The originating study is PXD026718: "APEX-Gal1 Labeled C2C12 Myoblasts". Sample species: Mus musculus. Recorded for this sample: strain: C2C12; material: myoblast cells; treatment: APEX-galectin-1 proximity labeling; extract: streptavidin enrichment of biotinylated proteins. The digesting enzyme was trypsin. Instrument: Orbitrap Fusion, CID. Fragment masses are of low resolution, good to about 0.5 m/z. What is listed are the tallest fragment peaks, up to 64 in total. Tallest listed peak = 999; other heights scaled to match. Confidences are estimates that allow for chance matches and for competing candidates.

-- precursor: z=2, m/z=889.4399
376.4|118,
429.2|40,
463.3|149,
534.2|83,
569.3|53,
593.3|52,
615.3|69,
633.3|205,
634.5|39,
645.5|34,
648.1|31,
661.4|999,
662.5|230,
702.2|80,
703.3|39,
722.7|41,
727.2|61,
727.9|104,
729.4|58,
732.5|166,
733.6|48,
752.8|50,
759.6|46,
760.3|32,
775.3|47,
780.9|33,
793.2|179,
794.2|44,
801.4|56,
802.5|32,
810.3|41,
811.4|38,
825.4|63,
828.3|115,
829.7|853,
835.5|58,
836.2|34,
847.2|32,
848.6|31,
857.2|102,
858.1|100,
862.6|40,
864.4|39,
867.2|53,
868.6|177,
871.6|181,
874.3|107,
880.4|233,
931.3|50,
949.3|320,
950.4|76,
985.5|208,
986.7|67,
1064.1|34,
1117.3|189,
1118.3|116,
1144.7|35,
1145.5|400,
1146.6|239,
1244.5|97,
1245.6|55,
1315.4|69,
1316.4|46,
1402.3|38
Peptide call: M(ox)ADEAVC(cam)VGPAPTSK(tmt)
Match confidence: 0.99
Explained intensity: 76%
Cleavages seen: 8 of 14
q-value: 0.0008
From protein: Propionyl-CoA carboxylase alpha chain, mitochondrial (Pcca, Q91ZA3)
Protein positions: 101-115
Labelled peaks:
y1	376.4
y2	463.3
y4	661.4
y5	732.5
y6	829.7
y8	985.5
y9	1145.5
y10	1244.5
b5	534.2
b6	633.3
b7	793.2
b9	949.3
b11	1117.3
b13	1315.4
y7-H2O	868.6
b6-H2O	615.3
b7-H2O	775.3
b8-H2O	874.3
b9-H2O	931.3
a8	864.4
parent-H2O²⁺	880.4
b6+i	634.5
y4+i	662.5
y5+i	733.6
b7+i	794.2
b9+i	950.4
y8+i	986.7
b11+i	1118.3
y9+i	1146.6
y10+i	1245.6
b13+i	1316.4